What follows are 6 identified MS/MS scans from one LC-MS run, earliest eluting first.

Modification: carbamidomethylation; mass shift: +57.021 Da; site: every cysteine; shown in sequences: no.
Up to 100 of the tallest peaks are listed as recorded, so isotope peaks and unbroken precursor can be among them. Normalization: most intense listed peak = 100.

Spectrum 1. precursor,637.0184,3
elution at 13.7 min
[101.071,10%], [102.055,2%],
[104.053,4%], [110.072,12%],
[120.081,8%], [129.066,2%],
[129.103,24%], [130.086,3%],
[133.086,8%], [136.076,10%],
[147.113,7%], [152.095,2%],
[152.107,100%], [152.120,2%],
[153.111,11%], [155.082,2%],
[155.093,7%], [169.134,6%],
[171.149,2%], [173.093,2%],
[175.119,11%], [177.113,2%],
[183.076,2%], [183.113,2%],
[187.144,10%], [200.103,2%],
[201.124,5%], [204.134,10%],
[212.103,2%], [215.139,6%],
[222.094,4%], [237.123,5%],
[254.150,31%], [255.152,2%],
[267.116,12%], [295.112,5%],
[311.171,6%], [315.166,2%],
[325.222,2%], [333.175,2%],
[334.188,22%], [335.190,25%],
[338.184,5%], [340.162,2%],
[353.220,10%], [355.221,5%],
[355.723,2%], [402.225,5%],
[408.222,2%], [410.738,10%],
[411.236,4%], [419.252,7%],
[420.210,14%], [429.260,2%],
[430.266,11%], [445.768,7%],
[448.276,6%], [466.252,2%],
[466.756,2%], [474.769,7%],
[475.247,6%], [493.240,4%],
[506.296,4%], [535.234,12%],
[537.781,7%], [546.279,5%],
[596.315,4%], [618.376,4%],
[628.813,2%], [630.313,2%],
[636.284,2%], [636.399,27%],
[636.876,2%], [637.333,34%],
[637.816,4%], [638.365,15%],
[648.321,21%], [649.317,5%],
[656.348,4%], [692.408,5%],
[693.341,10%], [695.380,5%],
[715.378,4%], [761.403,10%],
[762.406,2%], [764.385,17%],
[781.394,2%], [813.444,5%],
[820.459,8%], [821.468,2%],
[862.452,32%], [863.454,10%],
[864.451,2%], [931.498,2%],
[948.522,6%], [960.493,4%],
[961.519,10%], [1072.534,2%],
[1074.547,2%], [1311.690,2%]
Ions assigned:
- y1 +K, 147.11
- y2 +G, 204.13
- y3 +E, 333.18
- y4 +S, 420.21
- y5 +D, 535.23
- y6 +I, 648.32
- y7 +I, 761.40
- y8 +T, 862.45
- y9 +V, 961.52
- b2 +GK(+68.03), 254.15
- b3 +V, 353.22
- b3 2+, 177.11
- b6 +KPN, 692.41
- b7 +Q, 820.46
- b7 2+, 410.74
- b8 +Q, 948.52
- b8 2+, 474.77
- y1-H2O, 129.10
- y1-NH3, 130.09
- y3-H2O, 315.17
- y6-H2O, 630.31
- b2-NH3, 237.12
- b7-NH3 2+, 402.23
- b8-NH3, 931.50
- b8-NH3 2+, 466.25
- a3, 325.22
- int(PNQ), 340.16
- imm. Q, 101.07
- imm. E, 102.06
- b2 M+1, 255.15
- b7 2+ M+1, 411.24
- b8-NH3 2+ M+1, 466.76
- y7 M+1, 762.41
- b7 M+1, 821.47
- y8 M+1, 863.45
- y8 M+2, 864.45
Possible identities:
1) GK(+68.03)VKPNQQVTIIDSEGK 0.99
Formula: C83H141N23O28; Calculated monoisotopic mass: 1908.0316 Da; Precursor mass error: +0.9 ppm; Residues the ladder does not order: G1-K2, K4-N6

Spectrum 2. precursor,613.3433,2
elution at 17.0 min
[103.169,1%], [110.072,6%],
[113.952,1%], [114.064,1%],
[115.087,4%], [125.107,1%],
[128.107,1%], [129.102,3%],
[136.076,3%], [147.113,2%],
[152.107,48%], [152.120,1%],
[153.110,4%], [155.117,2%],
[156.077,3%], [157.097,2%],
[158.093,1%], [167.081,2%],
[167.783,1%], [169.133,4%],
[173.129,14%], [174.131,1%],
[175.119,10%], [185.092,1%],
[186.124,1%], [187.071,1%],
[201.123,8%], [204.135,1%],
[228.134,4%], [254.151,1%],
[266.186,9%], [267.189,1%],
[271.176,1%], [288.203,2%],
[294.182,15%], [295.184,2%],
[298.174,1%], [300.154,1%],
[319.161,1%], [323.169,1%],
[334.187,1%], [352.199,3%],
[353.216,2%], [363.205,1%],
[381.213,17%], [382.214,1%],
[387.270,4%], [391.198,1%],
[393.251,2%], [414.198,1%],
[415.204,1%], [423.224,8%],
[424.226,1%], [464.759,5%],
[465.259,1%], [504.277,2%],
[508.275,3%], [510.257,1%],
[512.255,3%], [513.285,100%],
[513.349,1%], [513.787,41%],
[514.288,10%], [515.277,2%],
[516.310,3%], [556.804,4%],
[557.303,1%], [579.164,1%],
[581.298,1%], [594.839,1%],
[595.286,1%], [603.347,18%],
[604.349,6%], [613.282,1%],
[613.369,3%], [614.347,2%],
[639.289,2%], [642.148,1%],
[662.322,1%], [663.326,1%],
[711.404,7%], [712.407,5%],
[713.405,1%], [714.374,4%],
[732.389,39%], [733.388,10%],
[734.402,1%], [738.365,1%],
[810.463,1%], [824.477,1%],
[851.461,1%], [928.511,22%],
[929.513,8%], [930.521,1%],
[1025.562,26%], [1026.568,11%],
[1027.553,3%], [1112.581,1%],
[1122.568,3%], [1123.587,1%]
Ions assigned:
- y1 +R, 175.12
- y2 +L, 288.20
- y3 +V, 387.27
- y4 +E, 516.31
- y5 +S, 603.35
- y6 +E, 732.39
- y7 +K(+68.03), 928.51
- y7 2+, 464.76
- y8 +P, 1025.56
- y8 2+, 513.29
- y9 2+ +S, 556.80
- b2 +LS, 201.12
- b3 +P, 298.17
- y1-NH3, 158.09
- y2-NH3, 271.18
- y6-H2O, 714.37
- y8-H2O 2+, 504.28
- a2, 173.13
- int(SP-CO), 157.10
- int(SP-H2O), 167.08
- int(SP), 185.09
- int(PK(+68.03)-CO), 266.19
- int(PK(+68.03)), 294.18
- int(SPK(+68.03)-H2O), 363.21
- int(SPK(+68.03)), 381.21
- int(PK(+68.03)E), 423.22
- int(SPK(+68.03)E), 510.26
- int(PK(+68.03)ESEV), 738.37
- a2 M+1, 174.13
- int(PK(+68.03)-CO) M+1, 267.19
- int(PK(+68.03)) M+1, 295.18
- int(SPK(+68.03)) M+1, 382.21
- int(PK(+68.03)E) M+1, 424.23
- y7 2+ M+1, 465.26
- y8 2+ M+1, 513.79
- y8 2+ M+2, 514.29
- y9 2+ M+1, 557.30
- y5 M+1, 604.35
- y6 M+1, 733.39
- y7 M+1, 929.51
- y7 M+2, 930.52
- y8 M+1, 1026.57
Possible identities:
1) LSPK(+68.03)ESEVLR 0.99
Formula: C54H92N14O18; Calculated monoisotopic mass: 1224.6714 Da; Precursor mass error: +0.5 ppm; Residues the ladder does not order: none

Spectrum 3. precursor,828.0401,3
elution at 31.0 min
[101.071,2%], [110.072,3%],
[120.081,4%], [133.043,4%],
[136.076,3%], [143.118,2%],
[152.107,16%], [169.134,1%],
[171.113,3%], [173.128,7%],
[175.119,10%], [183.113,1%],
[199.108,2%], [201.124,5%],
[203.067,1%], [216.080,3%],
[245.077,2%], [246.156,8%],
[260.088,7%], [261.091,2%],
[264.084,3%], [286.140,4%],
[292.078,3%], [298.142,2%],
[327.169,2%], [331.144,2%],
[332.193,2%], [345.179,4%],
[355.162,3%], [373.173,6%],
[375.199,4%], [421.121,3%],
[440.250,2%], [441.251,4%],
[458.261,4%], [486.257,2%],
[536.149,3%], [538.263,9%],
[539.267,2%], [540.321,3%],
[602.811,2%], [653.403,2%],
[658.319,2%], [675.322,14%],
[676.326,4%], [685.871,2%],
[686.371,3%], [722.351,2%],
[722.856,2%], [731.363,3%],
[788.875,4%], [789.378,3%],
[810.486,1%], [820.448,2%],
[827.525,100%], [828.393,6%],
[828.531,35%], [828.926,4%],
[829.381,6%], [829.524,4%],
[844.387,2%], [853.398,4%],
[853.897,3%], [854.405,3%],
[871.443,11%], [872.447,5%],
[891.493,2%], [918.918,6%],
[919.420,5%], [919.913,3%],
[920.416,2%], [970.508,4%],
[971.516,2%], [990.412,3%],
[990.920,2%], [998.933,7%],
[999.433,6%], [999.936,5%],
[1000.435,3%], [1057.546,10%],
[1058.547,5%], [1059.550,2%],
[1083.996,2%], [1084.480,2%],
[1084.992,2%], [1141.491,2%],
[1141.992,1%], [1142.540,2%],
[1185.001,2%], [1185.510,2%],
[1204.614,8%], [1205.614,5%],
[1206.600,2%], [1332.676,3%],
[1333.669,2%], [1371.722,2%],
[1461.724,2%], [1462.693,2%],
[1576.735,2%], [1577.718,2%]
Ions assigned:
- y1 +R, 175.12
- y2 +A, 246.16
- y3 +E, 375.20
- y4 +Y, 538.26
- y5 +H, 675.32
- y6 +K(+68.03), 871.44
- y7 +V, 970.51
- y8 +S, 1057.55
- y9 +F, 1204.61
- y9 2+, 602.81
- y10 +Q, 1332.68
- y11 +E, 1461.72
- y11 2+, 731.36
- y12 +D, 1576.74
- y12 2+, 788.88
- y13 2+ +E, 853.40
- y14 2+ +M, 918.92
- y15 2+ +C, 998.93
- y18 2+ +DGL, 1141.49
- b2 +LS, 201.12
- b4 +DG, 373.17
- b5 +L, 486.26
- y11-H2O 2+, 722.35
- y13-H2O 2+, 844.39
- y15-NH3 2+, 990.41
- b2-H2O, 183.11
- b3-H2O, 298.14
- b4-H2O, 355.16
- a2, 173.13
- a4, 345.18
- a5, 458.26
- int(GL-CO), 143.12
- int(GL), 171.11
- int(SD), 203.07
- int(ED), 245.08
- int(SDG), 260.09
- int(ME), 261.09
- int(CM-CO), 264.08
- int(DGL), 286.14
- int(CM), 292.08
- int(GLC), 331.14
- int(CME), 421.12
- int(CMED), 536.15
- imm. Q, 101.07
- imm. H, 110.07
- imm. F, 120.08
- imm. C(cam), 133.04
- imm. Y, 136.08
- y4 M+1, 539.27
- y5 M+1, 676.33
- y11-H2O 2+ M+1, 722.86
- y12 2+ M+1, 789.38
- y13 2+ M+1, 853.90
- y13 2+ M+2, 854.41
- y6 M+1, 872.45
- y14 2+ M+1, 919.42
- y7 M+1, 971.52
- y15-NH3 2+ M+1, 990.92
- y15 2+ M+1, 999.43
- y15 2+ M+2, 999.94
- y15 2+ M+3, 1000.44
- y8 M+1, 1058.55
- y8 M+2, 1059.55
- y18 2+ M+1, 1141.99
- y9 M+1, 1205.61
- y10 M+1, 1333.67
Possible identities:
1) LSDGLCMEDEQFSVK(+68.03)HYEAR 0.99
Formula: C106H160N28O37S2; Calculated monoisotopic mass: 2481.0941 Da; Precursor mass error: +1.8 ppm; Residues the ladder does not order: L1-S2, D3-G4

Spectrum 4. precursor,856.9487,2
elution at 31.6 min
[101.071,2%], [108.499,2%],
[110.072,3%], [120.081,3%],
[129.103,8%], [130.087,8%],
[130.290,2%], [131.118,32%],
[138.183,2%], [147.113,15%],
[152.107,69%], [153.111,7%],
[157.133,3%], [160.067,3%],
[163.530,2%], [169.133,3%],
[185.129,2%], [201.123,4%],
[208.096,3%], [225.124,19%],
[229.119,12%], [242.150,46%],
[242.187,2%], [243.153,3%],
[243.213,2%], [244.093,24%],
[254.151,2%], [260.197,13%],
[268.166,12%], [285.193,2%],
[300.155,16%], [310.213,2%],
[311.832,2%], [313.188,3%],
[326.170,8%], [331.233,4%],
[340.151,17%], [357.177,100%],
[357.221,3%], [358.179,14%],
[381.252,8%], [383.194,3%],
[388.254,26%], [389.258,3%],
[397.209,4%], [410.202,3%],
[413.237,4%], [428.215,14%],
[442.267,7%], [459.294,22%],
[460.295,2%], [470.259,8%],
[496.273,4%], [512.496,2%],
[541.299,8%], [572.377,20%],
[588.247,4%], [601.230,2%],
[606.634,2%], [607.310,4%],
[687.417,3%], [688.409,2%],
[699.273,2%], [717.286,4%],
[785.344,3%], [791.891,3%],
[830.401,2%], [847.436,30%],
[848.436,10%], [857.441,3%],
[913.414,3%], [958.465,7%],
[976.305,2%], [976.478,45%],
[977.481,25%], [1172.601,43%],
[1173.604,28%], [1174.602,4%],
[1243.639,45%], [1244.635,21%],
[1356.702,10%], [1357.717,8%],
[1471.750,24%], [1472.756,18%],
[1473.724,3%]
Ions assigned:
- y1 +K, 147.11
- y2 +I, 260.20
- y3 +A, 331.23
- y4 +G, 388.25
- y5 +A, 459.29
- y6 +L, 572.38
- y8 +CD, 847.44
- y9 +E, 976.48
- y10 +K(+68.03), 1172.60
- y11 +A, 1243.64
- y13 +DL, 1471.75
- b2 +LQ, 242.15
- b3 +D, 357.18
- b4 +L, 470.26
- b5 +A, 541.30
- y1-H2O, 129.10
- y1-NH3, 130.09
- y2-H2O, 242.19
- y5-NH3, 442.27
- y8-NH3, 830.40
- y9-H2O, 958.47
- y14-NH3 2+, 791.89
- b2-NH3, 225.12
- b3-NH3, 340.15
- int(LA-CO), 157.13
- int(LA), 185.13
- int(DL-CO), 201.12
- int(DL), 229.12
- int(QD), 244.09
- int(AK(+68.03)), 268.17
- int(DLA), 300.16
- int(LAGA), 313.19
- int(K(+68.03)E), 326.17
- int(LAK(+68.03)), 381.25
- int(AK(+68.03)E), 397.21
- int(QDLA), 428.22
- int(DLAK(+68.03)), 496.27
- int(K(+68.03)ECD), 601.23
- imm. Q, 101.07
- b2 M+1, 243.15
- b3 M+1, 358.18
- y4 M+1, 389.26
- y5 M+1, 460.30
- y8 M+1, 848.44
- y9 M+1, 977.48
- y10 M+1, 1173.60
- y10 M+2, 1174.60
- y11 M+1, 1244.64
- y13 M+1, 1472.76
Possible identities:
1) LQDLAK(+68.03)ECDLAGAIK 0.99
Formula: C74H125N19O25S; Calculated monoisotopic mass: 1711.8815 Da; Precursor mass error: +0.8 ppm; Residues the ladder does not order: L1-Q2, C8-D9

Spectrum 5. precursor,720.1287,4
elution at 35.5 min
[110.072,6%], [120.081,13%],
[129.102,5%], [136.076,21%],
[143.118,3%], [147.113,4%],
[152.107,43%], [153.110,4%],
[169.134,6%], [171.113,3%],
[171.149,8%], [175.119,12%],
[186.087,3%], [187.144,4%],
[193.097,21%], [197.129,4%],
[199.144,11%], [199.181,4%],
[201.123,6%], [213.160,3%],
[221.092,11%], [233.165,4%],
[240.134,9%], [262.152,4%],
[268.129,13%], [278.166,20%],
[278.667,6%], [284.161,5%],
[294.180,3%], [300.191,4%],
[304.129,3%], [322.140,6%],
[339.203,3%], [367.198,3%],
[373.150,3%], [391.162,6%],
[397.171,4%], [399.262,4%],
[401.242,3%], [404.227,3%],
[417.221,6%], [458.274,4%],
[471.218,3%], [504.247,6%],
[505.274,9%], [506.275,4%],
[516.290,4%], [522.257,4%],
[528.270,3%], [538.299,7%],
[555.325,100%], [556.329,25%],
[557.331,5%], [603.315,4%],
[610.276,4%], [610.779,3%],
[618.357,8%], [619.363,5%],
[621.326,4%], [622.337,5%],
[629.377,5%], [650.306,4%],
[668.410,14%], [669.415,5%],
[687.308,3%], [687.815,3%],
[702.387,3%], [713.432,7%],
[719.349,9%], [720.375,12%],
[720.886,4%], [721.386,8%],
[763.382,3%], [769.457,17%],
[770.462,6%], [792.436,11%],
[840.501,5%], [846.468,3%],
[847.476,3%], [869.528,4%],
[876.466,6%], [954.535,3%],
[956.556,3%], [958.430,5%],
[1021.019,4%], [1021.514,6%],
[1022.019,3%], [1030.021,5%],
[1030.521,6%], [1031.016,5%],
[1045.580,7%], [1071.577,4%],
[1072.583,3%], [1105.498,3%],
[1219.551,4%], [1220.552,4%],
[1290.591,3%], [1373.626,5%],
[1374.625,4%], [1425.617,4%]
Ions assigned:
- y1 +R, 175.12
- y2 +S, 262.15
- y3 +K(+68.03), 458.27
- y4 +P, 555.33
- y4 2+, 278.17
- y5 +L, 668.41
- y6 +T, 769.46
- y7 +A, 840.50
- y8 +N, 954.54
- y18 2+, 1030.02
- b2 +GY, 221.09
- b3 +T, 322.14
- b5 +SL, 522.26
- b6 +V, 621.33
- y4-NH3, 538.30
- y18-H2O 2+, 1021.02
- y18-NH3 2+, 1021.51
- b3-H2O, 304.13
- b4-H2O, 391.16
- b5-H2O, 504.25
- b6-H2O, 603.32
- b7-H2O, 702.39
- a2, 193.10
- int(VP-CO), 169.13
- int(VV-CO), 171.15
- int(NA), 186.09
- int(VP), 197.13
- int(VV), 199.14
- int(SL), 201.12
- int(LV), 213.16
- int(K(+68.03)S), 284.16
- int(PK(+68.03)), 294.18
- int(SLV), 300.19
- int(SLVV), 399.26
- int(TSLV), 401.24
- int(PVGHH), 528.27
- imm. H, 110.07
- imm. F, 120.08
- imm. Y, 136.08
- y4 2+ M+1, 278.67
- y4 M+1, 556.33
- y4 M+2, 557.33
- y5 M+1, 669.42
- y6 M+1, 770.46
- y18-NH3 2+ M+1, 1022.02
- y18 2+ M+1, 1030.52
- y18 2+ M+2, 1031.02
Possible identities:
1) GYTSLVVVPVGHHSVEDFNATLPK(+68.03)SR 0.99
Formula: C130H201N35O39; Calculated monoisotopic mass: 2876.4821 Da; Precursor mass error: +1.3 ppm; Residues the ladder does not order: G1-Y2, S4-L5, P9-F18

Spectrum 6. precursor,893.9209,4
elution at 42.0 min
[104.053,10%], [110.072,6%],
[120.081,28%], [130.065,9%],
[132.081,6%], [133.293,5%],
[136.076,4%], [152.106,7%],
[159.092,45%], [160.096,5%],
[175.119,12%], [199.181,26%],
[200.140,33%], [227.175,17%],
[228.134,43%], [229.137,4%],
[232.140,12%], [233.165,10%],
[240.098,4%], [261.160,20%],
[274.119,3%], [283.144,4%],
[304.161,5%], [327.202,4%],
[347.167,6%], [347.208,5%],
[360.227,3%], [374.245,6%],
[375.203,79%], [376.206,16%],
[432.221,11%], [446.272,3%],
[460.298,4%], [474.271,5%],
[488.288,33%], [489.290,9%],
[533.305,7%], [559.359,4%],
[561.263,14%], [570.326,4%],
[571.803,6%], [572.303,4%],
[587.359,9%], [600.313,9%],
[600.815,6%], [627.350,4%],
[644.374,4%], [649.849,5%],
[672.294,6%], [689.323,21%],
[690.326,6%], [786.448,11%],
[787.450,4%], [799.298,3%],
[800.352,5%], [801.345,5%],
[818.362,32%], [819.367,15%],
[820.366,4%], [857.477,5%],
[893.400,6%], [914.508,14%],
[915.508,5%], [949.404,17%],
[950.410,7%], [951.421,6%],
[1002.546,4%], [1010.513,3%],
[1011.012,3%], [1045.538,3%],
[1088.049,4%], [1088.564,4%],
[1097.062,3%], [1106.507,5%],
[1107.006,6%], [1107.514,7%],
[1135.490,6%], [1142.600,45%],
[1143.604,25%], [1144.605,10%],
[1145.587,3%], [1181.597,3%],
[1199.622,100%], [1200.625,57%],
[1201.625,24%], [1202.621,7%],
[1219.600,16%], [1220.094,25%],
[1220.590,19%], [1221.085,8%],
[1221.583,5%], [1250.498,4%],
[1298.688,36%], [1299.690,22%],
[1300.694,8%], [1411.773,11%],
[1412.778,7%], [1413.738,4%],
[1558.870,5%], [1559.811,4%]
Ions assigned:
- y1 +R, 175.12
- y2 +E, 304.16
- y3 +Q, 432.22
- y4 +E, 561.26
- y5 +Q, 689.32
- y6 +E, 818.36
- y7 +M, 949.40
- y8 +W, 1135.49
- y9 +D, 1250.50
- b2 +IL, 227.18
- b3 +F, 374.25
- b9, 1045.54
- b12 +K(+68.03)IG, 1411.77
- b18 2+, 1010.51
- b22 2+, 1219.60
- y5-NH3, 672.29
- y6-H2O, 800.35
- y6-NH3, 801.35
- b20-NH3 2+, 1088.05
- a2, 199.18
- imm. M, 104.05
- imm. H, 110.07
- imm. F, 120.08
- imm. Y, 136.08
- imm. W, 159.09
- imm. W M+1, 160.10
- y5 M+1, 690.33
- y6 M+1, 819.37
- y6 M+2, 820.37
- y7 M+1, 950.41
- y7 M+2, 951.42
- b18 2+ M+1, 1011.01
- b22 2+ M+1, 1220.09
- b22 2+ M+2, 1220.59
- b22 2+ M+3, 1221.09
- b12 M+1, 1412.78
Possible identities:
1) ILFYTGVNHK(+68.03)IGEVHDGAATMDWMEQEQER 0.98
Formula: C157H234N42O50S2; Calculated monoisotopic mass: 3571.6500 Da; Precursor mass error: +1.2 ppm; Residues the ladder does not order: Y4-H9, K10-G12, E13-A18, A19-M21

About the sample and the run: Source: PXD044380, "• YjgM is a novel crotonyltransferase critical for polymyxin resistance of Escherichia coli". The sample comes from Escherichia coli. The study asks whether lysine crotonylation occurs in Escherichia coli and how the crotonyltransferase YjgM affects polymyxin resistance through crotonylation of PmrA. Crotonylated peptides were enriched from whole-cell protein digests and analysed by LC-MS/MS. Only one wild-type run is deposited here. Whole-cell protein digested with trypsin; crotonyl-lysine peptides enriched with anti-crotonyl resin; nanoLC on a 15 cm C18 column with a 40 min gradient; NSI Q Exactive Plus MS/MS. Experimental condition: material: whole-cell protein; genotype: wild type; extract: crotonyl-lysine peptide enrichment. Cleaved with trypsin. Fragmented by HCD.